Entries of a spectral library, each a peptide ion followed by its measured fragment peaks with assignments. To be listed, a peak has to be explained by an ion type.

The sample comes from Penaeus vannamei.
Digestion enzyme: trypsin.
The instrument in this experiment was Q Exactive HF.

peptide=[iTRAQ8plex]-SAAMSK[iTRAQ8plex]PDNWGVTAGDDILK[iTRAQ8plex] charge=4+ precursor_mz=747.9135
159.09 12 W immonium
392.24 10 b1
451.32 100 y1
534.32 11 b3
564.40 79 y2
592.85 59 b6^2+
617.39 29 int. SK[iTRAQ8plex]P
698.89 19 b8^2+
755.91 14 b9^2+
848.94 11 b10^2+
877.46 29 b11^2+
927.00 13 b12^2+
927.50 22 b12^2+ isotope
964.56 14 y6
1156.58 17 b17^2+
Confidence in the match: 99%

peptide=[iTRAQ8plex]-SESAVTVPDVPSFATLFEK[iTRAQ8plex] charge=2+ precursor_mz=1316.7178
213.09 11 int. PD
305.21 24 tag ion
312.15 14 int. VPD
392.24 29 b1
403.20 11 int. PSFA
451.32 66 y1
493.29 12 a2
503.27 7 b2-18
504.25 6 int. PSFAT
521.29 38 b2
562.35 8 y2-18
580.36 24 y2
590.31 12 b3-18
608.31 47 b3
617.33 7 int. PSFATL
651.36 19 a4
661.34 29 b4-18
679.35 99 b4
727.43 39 y3
750.43 18 a5
778.42 99 b5
840.51 15 y4
851.47 7 a6
861.46 100 b6-18
879.47 80 b6
941.55 12 y5
950.54 13 a7
960.53 84 b7-18
978.54 73 b7
1012.59 9 y6
1190.62 23 b9
1289.68 13 b10
1343.75 23 y9
1442.81 12 y10
1654.89 37 y12
1753.95 7 y13
Confidence in the match: 99%

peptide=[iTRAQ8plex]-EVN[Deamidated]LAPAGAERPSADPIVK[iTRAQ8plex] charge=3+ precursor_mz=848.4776
434.25 84 b1
451.31 85 y1
533.32 25 b2
550.38 17 y2
648.35 67 b3
707.38 16 b11^2+
760.52 82 y4
807.96 10 y13^2+
832.47 47 b5
856.48 28 y14^2+
891.99 13 y15^2+
892.46 100 b15^2+
948.55 23 y16^2+
997.53 15 b17^2+
1006.06 11 y17^2+
1055.59 19 y18^2+
1130.67 8 y8
Confidence in the match: 99%